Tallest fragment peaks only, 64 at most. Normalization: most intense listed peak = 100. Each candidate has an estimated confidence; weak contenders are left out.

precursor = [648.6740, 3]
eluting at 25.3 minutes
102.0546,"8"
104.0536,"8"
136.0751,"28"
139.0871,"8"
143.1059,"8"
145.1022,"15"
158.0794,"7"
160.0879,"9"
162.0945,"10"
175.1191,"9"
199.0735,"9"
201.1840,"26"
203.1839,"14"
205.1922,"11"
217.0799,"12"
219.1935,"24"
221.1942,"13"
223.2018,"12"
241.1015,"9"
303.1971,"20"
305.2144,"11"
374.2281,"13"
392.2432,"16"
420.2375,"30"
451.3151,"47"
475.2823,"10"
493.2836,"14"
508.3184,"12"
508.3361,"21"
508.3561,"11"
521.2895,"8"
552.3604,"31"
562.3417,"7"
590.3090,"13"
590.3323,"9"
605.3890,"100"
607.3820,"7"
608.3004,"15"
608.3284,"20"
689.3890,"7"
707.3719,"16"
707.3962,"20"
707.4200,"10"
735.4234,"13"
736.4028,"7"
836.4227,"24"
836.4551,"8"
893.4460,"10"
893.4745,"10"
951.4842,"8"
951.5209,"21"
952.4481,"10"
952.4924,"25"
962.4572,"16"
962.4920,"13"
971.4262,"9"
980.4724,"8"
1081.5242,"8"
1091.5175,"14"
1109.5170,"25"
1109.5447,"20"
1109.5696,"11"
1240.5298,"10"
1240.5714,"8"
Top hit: [iTRAQ8plex]-DTSVEGSEMVPGK[iTRAQ8plex], probability 0.99
Theoretical neutral mass: 1943.0131 Da; Bonds covered: 11 of 12; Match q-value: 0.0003; Taxon: Felis catus; Order not shown by the fragments: S3-V4
Fragment assignments: 102.05 imm. E; 104.05 imm. M; 217.08 internal SE; 303.20 y3(2+); 392.24 a1; 420.24 b1; 451.32 y1; 493.28 a2; 508.34 y2; 521.29 b2; 590.31 b3-H2O; 605.39 y3; 707.37 b4; 836.42 b5; 893.45 b6; 962.46 b7-H2O; 980.47 b7; 1081.52 a8; 1091.52 b8-H2O; 1109.52 b8; 1240.57 b9

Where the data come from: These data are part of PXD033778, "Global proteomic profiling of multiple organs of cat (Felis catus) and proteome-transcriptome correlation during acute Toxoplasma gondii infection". The material is from Felis catus. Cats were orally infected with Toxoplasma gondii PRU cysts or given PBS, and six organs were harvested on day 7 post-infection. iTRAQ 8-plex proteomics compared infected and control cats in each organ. Sample conditions: time: 7 days post-infection. The proteins were cleaved with trypsin. These spectra were measured on TripleTOF 5600.